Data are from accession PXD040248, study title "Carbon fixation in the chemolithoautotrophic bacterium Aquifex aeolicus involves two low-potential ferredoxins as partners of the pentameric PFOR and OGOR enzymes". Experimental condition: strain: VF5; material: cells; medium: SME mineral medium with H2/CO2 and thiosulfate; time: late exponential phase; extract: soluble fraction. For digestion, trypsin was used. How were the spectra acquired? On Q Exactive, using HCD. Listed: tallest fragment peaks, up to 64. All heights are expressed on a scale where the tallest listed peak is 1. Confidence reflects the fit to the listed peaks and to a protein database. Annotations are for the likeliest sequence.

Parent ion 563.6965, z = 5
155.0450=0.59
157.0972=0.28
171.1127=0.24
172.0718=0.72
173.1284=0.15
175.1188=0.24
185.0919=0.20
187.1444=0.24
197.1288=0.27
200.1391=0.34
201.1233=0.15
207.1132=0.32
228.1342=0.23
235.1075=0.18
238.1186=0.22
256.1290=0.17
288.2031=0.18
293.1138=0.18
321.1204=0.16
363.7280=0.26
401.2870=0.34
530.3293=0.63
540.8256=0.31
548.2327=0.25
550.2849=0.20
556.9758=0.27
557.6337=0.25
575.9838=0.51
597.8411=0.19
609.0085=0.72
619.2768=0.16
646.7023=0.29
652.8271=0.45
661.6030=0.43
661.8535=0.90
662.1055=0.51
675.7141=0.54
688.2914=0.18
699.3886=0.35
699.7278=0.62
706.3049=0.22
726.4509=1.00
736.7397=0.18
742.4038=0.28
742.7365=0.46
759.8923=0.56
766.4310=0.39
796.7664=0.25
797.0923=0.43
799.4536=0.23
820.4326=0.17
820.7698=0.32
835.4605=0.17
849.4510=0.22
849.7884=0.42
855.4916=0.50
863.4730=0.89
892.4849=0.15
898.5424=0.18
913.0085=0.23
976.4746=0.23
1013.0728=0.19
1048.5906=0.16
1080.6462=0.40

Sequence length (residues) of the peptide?
The peptide is 26 residues long.

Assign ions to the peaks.
| m/z | ion |
|---|---|
| 175.1188 | y1 |
| 288.2031 | y2 |
| 401.2870 | y3 |
| 530.3293 | y4 |
| 726.4509 | y6 |
| 363.7280 | y6^2 |
| 855.4916 | y7 |
| 1080.6462 | y9 |
| 540.8256 | y9^2 |
| 597.8411 | y10^2 |
| 766.4310 | y13^2 |
| 556.9758 | y14^3 |
| 863.4730 | y15^2 |
| 575.9838 | y15^3 |
| 913.0085 | y16^2 |
| 609.0085 | y16^3 |
| 646.7023 | y17^3 |
| 1013.0728 | y18^2 |
| 675.7141 | y18^3 |
| 1048.5906 | y19^2 |
| 699.3886 | y19^3 |
| 742.4038 | y20^3 |
| 796.7664 | y21^3 |
| 820.4326 | y22^3 |
| 849.4510 | y23^3 |
| 172.0718 | b2 |
| 155.0450 | b2-NH3 |
| 157.0972 | int VG |
| 173.1284 | int SL-CO |
| 185.0919 | int PS |
| 197.1288 | int PV |
| 201.1233 | int SL |
| 207.1132 | int AY-CO |
| 235.1075 | int AY |
| 238.1186 | int PSA-H2O |
| 256.1290 | int PSA |
| 293.1138 | int YE |
| 548.2327 | int PSAYE |
| 619.2768 | int PSAYEA |
| 699.7278 | y19^3 iso1 |
| 742.7365 | y20^3 iso1 |
| 820.7698 | y22^3 iso1 |
| 849.7884 | y23^3 iso1 |

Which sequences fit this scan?
GNPSAYEASLVGHSLHNPKEPVEILR
Est. probability: 0.99
Runners-up: -

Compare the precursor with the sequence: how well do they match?
The error is 0.0 ppm, given a calculated m/z of 563.6965.